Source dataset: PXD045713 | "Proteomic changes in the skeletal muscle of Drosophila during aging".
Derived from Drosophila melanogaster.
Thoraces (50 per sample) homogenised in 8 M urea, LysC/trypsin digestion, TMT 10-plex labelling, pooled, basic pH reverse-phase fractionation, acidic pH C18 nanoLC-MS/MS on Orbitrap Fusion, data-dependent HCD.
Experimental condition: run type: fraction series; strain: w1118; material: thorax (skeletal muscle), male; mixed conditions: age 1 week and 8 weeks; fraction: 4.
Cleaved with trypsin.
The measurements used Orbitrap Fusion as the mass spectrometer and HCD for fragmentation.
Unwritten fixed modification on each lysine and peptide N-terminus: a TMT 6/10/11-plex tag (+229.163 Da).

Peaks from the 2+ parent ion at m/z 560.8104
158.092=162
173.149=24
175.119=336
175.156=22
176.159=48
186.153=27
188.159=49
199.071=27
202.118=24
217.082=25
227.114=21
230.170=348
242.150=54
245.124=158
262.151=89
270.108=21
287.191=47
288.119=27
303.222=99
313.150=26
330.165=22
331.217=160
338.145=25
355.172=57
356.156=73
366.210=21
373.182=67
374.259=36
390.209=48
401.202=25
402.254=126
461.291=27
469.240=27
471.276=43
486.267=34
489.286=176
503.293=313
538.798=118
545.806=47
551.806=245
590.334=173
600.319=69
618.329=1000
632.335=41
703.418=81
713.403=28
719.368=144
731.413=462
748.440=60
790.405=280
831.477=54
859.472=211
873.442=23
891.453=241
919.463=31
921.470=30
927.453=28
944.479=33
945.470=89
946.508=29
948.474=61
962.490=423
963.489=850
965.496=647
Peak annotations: 175.12 = y1 +R | 262.15 = y2 +S | 390.21 = y3 +Q | 503.29 = y4 +L | 632.34 = y5 +E | 719.37 = y6 +S | 790.41 = y7 +A | 331.22 = b1 +T | 402.25 = b2 +A | 489.29 = b3 +S | 618.33 = b4 +E | 731.41 = b5 +L | 859.47 = b6 +Q | 946.51 = b7 +S | 158.09 = y1-NH3 | 245.12 = y2-NH3 | 373.18 = y3-NH3 | 486.27 = y4-NH3 | 471.28 = b3-H2O | 600.32 = b4-H2O | 713.40 = b5-H2O | 303.22 = a1 | 374.26 = a2 | 461.29 = a3 | 590.33 = a4 | 703.42 = a5 | 831.48 = a6 | 551.81 = p-H2O++ | 199.07 = internal-SE-H2O | 217.08 = internal-SE | 242.15 = internal-LQ | 270.11 = internal-ASE-H2O | 288.12 = internal-ASE | 330.17 = internal-SEL | 401.20 = internal-ASEL | 230.17 = cleaved tag
Putative IDs:
1. TASELQSR (high, 99%)
Modifications: only the fixed ones
Molecular formula: C43[13C]4H82N13[15N]O17
Precursor error: -2.2 ppm
Precursor neutral mass: 1119.606 Da
Order taken from the database: none